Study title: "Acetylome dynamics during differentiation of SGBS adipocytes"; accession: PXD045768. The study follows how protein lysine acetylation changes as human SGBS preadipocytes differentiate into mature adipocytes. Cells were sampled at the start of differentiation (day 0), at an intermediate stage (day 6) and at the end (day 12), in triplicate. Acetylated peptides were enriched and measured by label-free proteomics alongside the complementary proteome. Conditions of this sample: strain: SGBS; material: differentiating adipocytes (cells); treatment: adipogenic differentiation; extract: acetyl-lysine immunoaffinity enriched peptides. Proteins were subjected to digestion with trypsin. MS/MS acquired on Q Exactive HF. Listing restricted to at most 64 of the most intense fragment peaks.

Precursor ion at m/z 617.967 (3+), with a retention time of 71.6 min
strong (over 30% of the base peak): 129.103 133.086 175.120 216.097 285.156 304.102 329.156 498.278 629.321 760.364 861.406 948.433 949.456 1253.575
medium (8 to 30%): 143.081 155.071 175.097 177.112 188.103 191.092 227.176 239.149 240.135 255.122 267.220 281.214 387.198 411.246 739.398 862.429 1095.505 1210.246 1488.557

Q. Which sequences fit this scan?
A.
#1 NTQGVVSAFSTMMSVHR (confidence 0.99)

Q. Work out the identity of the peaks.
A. y8+ (948.433) | y5+ (629.321) | y6+ (760.364) | y1+ (175.120) | y4+ (498.278) | y7+ (861.406) | y11+ (1253.575) | int. QGV (285.156) | b2+ (216.097) | y3+ (411.246) | a2+ (188.103) | y9+ (1095.505)

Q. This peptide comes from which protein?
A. ATP synthase peripheral stalk subunit OSCP, mitochondrial (ATP5PO, P48047), residues 120 to 136.